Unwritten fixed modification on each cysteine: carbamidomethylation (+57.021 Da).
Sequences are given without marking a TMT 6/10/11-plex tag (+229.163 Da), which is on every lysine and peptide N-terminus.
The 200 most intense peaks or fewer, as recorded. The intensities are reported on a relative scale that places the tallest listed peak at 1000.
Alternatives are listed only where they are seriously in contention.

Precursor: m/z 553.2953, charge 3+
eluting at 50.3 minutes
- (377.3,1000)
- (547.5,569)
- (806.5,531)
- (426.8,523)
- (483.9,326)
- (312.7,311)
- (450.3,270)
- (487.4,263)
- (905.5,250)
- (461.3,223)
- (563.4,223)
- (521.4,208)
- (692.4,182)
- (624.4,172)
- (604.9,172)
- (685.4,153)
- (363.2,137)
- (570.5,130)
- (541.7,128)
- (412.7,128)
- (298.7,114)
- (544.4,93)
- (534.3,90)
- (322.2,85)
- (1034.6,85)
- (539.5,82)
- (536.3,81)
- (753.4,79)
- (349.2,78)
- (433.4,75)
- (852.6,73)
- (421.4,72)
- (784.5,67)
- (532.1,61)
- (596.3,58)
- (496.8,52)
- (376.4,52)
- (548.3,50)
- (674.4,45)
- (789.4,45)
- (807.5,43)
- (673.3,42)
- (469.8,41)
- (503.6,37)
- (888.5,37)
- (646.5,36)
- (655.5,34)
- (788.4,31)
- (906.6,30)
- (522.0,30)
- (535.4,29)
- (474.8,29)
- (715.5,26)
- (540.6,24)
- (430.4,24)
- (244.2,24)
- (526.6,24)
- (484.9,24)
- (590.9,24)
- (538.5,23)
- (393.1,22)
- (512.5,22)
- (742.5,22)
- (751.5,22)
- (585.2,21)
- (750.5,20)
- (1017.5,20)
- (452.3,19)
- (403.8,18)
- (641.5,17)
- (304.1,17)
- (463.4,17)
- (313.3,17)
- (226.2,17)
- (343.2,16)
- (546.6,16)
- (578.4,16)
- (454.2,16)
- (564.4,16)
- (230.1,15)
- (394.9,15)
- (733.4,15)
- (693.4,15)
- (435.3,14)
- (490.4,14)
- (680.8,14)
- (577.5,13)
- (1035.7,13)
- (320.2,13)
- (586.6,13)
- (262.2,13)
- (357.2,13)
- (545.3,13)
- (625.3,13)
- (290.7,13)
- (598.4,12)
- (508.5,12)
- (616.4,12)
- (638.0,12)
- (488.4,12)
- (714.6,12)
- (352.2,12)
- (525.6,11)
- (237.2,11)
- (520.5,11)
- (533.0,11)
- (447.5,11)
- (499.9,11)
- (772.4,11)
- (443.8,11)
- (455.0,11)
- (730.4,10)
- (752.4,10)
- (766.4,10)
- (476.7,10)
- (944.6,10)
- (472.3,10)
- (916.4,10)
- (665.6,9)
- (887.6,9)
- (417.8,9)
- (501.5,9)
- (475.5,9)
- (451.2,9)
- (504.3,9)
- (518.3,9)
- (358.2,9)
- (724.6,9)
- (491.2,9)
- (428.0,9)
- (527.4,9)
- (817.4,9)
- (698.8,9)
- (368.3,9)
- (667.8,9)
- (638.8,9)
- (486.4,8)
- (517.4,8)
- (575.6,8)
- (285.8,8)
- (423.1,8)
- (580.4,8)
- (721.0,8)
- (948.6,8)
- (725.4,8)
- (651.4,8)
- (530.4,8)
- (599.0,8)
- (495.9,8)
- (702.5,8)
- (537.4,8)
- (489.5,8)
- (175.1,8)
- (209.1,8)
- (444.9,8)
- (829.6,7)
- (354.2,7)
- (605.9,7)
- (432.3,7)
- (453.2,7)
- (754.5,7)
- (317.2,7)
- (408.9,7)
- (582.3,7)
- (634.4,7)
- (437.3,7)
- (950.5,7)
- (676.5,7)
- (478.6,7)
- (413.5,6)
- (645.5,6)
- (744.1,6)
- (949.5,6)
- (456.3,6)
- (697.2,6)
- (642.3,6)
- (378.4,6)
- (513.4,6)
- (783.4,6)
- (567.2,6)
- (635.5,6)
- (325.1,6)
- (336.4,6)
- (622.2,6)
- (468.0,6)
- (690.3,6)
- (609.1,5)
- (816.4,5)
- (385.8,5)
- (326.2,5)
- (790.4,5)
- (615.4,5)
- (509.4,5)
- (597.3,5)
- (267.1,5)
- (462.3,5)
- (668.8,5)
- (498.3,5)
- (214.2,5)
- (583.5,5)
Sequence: SLGHEVNELTSSR, 99%
Modified residues: only the fixed ones
Chemical formula: C66[13C]4H117N20[15N]O25
Monoisotopic mass: 1656.8634 Da
Explained intensity: 59%
From protein: Girdin (CCDC88A, Q3V6T2)
Protein's organism: Homo sapiens
Observed mass: 1656.864 Da
Peak assignments: 312.7: b4^2, 349.2: y3, 377.3: b5^2, 426.8: b6^2, 430.4: b2, 450.3: y4, 451.2: y4 M+1, 483.9: b7^2, 487.4: b3, 488.4: b3 M+1, 539.5: b8-H2O^2, 547.5: prec-H2O^3, 563.4: y5, 564.4: y5 M+1, 604.9: b9^2, 624.4: b4, 625.3: b4 M+1, 655.5: b10^2, 674.4: y6-H2O, 692.4: y6, 693.4: y6 M+1, 742.5: b12^2, 753.4: b5, 754.5: b5 M+1, 788.4: y7-H2O, 806.5: y7, 807.5: y7 M+1, 852.6: b6, 888.5: y8-NH3, 905.5: y8, 906.6: y8 M+1, 1034.6: y9, 1035.7: y9 M+1

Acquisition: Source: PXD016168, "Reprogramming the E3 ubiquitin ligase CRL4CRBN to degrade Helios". The material is from Homo sapiens. The sample: run type: fraction series; strain: Jurkat; material: cells; health: T-cell acute lymphoblastic leukemia cell line; time: 4 hours; tmt channels: vehicle (DMSO) x3, ALV1 1 µM, ALV2 1 µM; fraction: 19. Proteins were subjected to digestion with trypsin. The fragmentation method was CID, and the measurements were made on Orbitrap Fusion Lumos. Low-resolution MS/MS; allow 0.5 m/z on fragment masses.